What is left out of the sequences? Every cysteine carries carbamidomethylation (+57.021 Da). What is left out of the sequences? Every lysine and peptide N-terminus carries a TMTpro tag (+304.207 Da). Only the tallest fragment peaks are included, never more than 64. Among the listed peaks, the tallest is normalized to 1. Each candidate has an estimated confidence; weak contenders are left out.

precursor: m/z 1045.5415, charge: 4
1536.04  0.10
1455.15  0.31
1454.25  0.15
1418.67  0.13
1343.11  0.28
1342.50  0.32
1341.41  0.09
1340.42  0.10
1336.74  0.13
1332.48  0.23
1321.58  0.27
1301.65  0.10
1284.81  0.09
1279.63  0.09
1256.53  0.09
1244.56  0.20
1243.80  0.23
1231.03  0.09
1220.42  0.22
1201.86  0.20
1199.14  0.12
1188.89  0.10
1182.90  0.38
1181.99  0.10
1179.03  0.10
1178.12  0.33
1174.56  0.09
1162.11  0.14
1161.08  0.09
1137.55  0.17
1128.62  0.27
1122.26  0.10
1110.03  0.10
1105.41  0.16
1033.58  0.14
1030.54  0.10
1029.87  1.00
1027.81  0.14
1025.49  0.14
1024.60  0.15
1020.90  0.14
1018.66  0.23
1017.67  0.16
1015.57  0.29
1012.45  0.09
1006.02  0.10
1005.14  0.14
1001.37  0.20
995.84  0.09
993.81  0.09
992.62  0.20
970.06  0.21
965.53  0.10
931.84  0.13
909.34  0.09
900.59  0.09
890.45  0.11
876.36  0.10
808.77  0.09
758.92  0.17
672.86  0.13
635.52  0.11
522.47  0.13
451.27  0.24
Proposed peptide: M(+15.99)MVDKDGDVTVTNDGATILSMMDVDHQIAK - 65% / MM(+15.99)VDKDGDVTVTNDGATILSMMDVDHQIAK - 30%
These differ only in where the modification sits.
Protein match: T-complex protein 1 subunit epsilon (CCT5, P48643); Location: 60-89; Measured neutral mass: 4178.137 Da
Fragment matches (top candidate): 1182.90 = y(19)++ | 1015.57 = y(6) | 1128.62 = b(16)-H2O++ or y(26)+++ | 451.27 = y(1) | 1332.48 = y(22)++ | 758.92 = b(8)++ | 1137.55 = b(16)++ | 1017.67 = y(16)++ | 522.47 = y(2) | 672.86 = b(6)++ or y(16)-H2O+++ | 1418.67 = y(24)++ | 635.52 = y(3) | 1301.65 = b(19)++ | 900.59 = y(5)

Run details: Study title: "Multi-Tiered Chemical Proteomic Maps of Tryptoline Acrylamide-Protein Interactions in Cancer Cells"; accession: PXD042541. Origin (species): Homo sapiens. The sample: strain: Ramos; material: cells. Digestion: trypsin. Dissociation method: CID. The fragment scans are low resolution (about ±0.5 m/z).